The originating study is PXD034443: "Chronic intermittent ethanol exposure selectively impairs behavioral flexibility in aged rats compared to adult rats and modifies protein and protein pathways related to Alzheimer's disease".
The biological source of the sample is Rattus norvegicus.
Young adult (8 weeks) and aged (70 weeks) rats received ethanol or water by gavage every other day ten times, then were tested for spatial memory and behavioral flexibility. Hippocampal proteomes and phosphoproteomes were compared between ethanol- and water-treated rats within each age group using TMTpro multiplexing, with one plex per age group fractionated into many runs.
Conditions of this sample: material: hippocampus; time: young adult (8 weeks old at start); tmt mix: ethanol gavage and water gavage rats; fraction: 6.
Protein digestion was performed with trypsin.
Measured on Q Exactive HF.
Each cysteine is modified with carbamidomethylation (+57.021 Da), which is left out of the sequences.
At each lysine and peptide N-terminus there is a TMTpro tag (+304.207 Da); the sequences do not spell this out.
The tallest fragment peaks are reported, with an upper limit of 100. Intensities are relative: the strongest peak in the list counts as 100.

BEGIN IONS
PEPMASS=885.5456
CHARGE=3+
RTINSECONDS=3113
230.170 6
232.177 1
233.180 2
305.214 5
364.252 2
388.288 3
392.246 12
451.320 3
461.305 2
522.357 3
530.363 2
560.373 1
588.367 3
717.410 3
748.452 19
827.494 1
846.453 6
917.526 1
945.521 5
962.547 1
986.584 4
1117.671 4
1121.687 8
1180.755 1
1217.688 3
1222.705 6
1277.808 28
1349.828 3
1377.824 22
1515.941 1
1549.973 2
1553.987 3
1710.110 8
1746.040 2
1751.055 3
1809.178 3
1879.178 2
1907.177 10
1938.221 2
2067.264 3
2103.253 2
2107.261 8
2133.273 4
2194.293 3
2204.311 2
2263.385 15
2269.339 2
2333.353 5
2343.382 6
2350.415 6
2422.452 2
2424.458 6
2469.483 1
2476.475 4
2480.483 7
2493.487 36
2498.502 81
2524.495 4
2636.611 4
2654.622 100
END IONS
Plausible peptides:
  SPVEEVKPKPEAK (0.99)
Elemental formula: C96[13C]28H208N20[15N]8O33
Precursor error: -0.4 ppm
Explained intensity: 55%
Bond coverage: 10 of 12
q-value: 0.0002
Species: Rattus norvegicus
Fragment annotation:
305.21 whole tag
364.25 a(1)+
392.25 b(1)+
451.32 y(1)+
461.31 a(2)+
522.36 y(2)+
560.37 a(3)+
588.37 b(3)+
717.41 b(4)+
748.45 y(4)+
827.49 PKPEA internal
846.45 b(5)+
917.53 a(6)+
945.52 b(6)+
986.58 PVEEVK internal
1180.76 y(5)+
1277.81 y(6)+
1349.83 a(7)+
1377.82 b(7)+
1710.11 y(7)+
1809.18 y(8)+
1879.18 a(9)+
1907.18 b(9)+
1938.22 y(9)+
2067.26 y(10)+
2133.27 b(11)+
2204.31 b(12)+
2263.39 y(12)+
2654.62 prec+